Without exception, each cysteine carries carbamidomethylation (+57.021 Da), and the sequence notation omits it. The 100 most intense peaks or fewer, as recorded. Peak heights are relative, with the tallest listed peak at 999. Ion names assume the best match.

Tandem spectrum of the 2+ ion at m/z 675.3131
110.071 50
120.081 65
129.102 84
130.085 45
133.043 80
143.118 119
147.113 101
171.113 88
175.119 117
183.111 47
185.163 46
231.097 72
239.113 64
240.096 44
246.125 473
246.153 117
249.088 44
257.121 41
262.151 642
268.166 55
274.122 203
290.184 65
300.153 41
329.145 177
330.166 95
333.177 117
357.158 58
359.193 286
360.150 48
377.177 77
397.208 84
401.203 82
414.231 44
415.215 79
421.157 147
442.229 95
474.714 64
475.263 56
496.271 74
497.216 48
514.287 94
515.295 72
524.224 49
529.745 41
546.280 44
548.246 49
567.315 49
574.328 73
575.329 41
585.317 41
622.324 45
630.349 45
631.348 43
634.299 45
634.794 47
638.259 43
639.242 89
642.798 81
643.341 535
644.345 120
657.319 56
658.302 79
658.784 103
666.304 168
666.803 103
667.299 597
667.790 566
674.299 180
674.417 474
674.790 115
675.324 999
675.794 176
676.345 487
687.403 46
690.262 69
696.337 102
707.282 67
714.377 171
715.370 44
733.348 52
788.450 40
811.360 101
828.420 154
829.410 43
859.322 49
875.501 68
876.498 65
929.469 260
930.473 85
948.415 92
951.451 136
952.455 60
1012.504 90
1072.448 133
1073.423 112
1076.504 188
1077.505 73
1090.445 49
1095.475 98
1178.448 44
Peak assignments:
* 129.102 = y1-H2O
* 130.085 = y1-NH3
* 133.043 = a1
* 147.113 = y1
* 246.125 = a2
* 274.122 = b2
* 333.177 = y3
* 357.158 = b3-CH4SO
* 414.231 = y4-H2O
* 415.215 = y4-NH3
* 421.157 = b3
* 529.745 = y11-H2O 2+
* 643.341 = y7
* 644.345 = y7 13C
* 666.304 = parent-H2O 2+
* 666.803 = parent-H2O 2+ 13C
* 690.262 = b6-NH3
* 707.282 = b6
* 714.377 = y8
* 828.420 = y9
* 929.469 = y10
* 930.473 = y10 13C
* 1012.504 = y11-CH4SO
* 1076.504 = y11
* 1077.505 = y11 13C
Possible sequences:
  CLM[Oxidation]TNAPGGVADK (99%)
Formula: C54H92N16O20S2; Calculated mass: 1348.6115 Da; Error: +0.1 ppm; Share of listed intensity explained: 28%; Bonds covered: 7 of 12; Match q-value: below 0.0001

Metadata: Experimental condition: organism: Synechococcus; treatment: cyanophage infection. Peptides were produced with trypsin as the protease. Acquisition: HCD on Q Exactive.